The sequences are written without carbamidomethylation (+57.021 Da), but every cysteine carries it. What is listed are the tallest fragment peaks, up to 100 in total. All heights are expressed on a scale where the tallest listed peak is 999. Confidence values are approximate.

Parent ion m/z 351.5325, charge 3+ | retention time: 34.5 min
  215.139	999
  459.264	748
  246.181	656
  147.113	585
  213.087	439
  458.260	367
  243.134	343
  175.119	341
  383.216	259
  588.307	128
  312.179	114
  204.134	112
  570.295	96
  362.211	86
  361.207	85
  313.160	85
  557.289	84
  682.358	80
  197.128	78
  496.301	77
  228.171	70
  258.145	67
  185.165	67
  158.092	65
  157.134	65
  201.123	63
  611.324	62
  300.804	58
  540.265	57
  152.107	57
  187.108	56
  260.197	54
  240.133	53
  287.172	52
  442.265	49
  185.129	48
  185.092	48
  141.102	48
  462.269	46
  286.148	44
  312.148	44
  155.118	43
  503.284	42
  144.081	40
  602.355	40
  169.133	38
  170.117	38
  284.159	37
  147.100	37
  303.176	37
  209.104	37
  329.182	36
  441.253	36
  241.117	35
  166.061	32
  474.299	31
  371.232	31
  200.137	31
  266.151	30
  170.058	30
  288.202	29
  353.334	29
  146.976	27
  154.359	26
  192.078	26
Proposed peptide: KELADIAHR
How sure: 0.99
Competing matches: none in contention
Modified residues: none
Molecular formula: C45H77N15O14
Calculated monoisotopic mass: 1051.5774 Da
Precursor error: -1.7 ppm
Cleavages seen: 7 of 8
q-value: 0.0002
Stretches of unproven order: K1-E2
Peak labels: 175.119 (y1), 312.179 (y2), 383.216 (y3), 496.301 (y4), 611.324 (y5), 682.358 (y6), 258.145 (b2), 371.232 (b3), 442.265 (b4), 557.289 (b5), 158.092 (y1-NH3), 240.133 (b2-H2O), 241.117 (b2-NH3), 540.265 (b5-NH3), 362.211 (b7-H2O^2)

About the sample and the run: In terms of species, the sample is from Rattus norvegicus. Recorded for this sample: strain: Sprague-Dawley; material: liver; treatment: none (standard diet alone); dose: 0 mg/kg body weight; medium: standard diet; time: 12 weeks. The proteins were cleaved with trypsin. MS2 spectra: HCD, acquired on Q Exactive.